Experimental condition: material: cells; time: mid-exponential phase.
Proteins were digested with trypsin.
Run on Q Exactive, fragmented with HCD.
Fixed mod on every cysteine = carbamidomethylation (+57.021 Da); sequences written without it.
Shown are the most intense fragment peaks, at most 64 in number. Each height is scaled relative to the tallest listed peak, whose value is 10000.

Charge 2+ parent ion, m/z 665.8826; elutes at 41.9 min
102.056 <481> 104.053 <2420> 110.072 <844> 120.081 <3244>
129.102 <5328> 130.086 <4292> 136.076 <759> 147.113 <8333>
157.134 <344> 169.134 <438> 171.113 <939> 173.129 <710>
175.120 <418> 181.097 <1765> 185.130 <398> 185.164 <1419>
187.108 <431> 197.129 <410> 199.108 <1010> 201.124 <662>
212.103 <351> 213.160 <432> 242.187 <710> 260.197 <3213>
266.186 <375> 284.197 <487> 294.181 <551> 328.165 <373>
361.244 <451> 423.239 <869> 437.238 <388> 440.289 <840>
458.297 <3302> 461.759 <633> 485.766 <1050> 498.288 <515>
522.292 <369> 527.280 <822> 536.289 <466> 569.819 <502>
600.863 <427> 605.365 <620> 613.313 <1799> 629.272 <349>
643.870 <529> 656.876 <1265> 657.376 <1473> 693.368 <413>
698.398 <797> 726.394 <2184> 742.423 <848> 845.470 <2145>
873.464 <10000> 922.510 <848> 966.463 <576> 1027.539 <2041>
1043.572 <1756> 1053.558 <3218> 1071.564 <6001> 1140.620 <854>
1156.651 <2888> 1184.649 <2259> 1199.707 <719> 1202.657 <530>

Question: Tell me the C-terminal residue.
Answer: Lysine, i.e. K.

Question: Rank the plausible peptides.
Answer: MPLRDIFPTIK
Probability correct: 0.99

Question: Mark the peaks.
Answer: imm. M = 104.053, imm. F = 120.081, y1-18 = 129.102, y1-17 = 130.086, y1 = 147.113, PT-28 internal = 171.113, PT-18 internal = 181.097, PT internal = 199.108, y2-18 = 242.187, y2 = 260.197, y5-18^2 = 294.181, y3 = 361.244, b7^2 = 437.238, y4-18 = 440.289, y4 = 458.297, b8^2 = 485.766, b4 = 498.288, b9-18^2 = 527.280, b9^2 = 536.289, y5 = 605.365, b5 = 613.313, parent-18^2 = 656.876, parent-18^2 isotope = 657.376, a6 = 698.398, b6 = 726.394, PLRDIF internal = 742.423, a7 = 845.470, b7 = 873.464, a9 = 1043.572, b9-18 = 1053.558, b9 = 1071.564, a10 = 1156.651, b10 = 1184.649, y10 = 1199.707

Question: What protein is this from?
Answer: Putative iron-sulfur cluster-binding protein (HMP0721_2473, E6MKD7, Pseudoramibacter alactolyticus), residues 463 to 473.

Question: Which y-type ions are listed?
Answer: y1, y2, y3, y4, y5 and y10.

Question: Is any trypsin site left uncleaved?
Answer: 1, C-terminal to R4.